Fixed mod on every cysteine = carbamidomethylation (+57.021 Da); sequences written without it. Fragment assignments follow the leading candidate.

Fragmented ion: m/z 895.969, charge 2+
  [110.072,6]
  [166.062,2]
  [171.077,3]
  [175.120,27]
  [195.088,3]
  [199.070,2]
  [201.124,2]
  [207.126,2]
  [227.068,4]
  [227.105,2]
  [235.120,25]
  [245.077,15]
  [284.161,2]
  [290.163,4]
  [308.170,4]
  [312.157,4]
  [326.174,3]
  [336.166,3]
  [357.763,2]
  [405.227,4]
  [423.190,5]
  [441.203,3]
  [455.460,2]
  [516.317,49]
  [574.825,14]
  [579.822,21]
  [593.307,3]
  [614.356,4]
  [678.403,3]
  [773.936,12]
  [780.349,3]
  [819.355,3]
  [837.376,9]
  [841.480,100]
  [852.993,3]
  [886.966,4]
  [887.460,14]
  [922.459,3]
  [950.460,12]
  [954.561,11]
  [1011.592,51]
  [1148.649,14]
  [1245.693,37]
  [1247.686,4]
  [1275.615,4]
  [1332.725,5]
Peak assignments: y1+ +R (175.12), y4+ +LLD (516.32), y7+ +PLD (841.48), y8+ +I (954.56), y9+ +G (1011.59), y10+ +H (1148.65), y10++ (574.83), y11+ +P (1245.69), y12+ +S (1332.73), y14++ +IT (773.94), b2+ +ED (245.08), b7+ (780.35), b8+ +G (837.38), b9+ +I (950.46), b12+ +PLD (1275.62), y11-H2O++ (614.36), b2-H2O+ (227.07), b4-H2O+ (441.20), b8-H2O+ (819.36), a9+ (922.46), parent-H2O++ (886.97), parent-NH3++ (887.46), int(HG) (195.09), int(PH-CO) (207.13), int(PH) (235.12), int(HGI) (308.17), int(PLD) (326.17), int(PHGI) (405.23), H immonium (110.07)
Top candidate: EDITSPHGIPLDLLDR, probability 99%
Protein match: RuvB-like 1 (RUVBL1, Q9Y265); Taxon: Homo sapiens; Measured neutral mass: 1789.923 Da

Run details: The biological source of the sample is Homo sapiens. Ion dissociation was performed by HCD.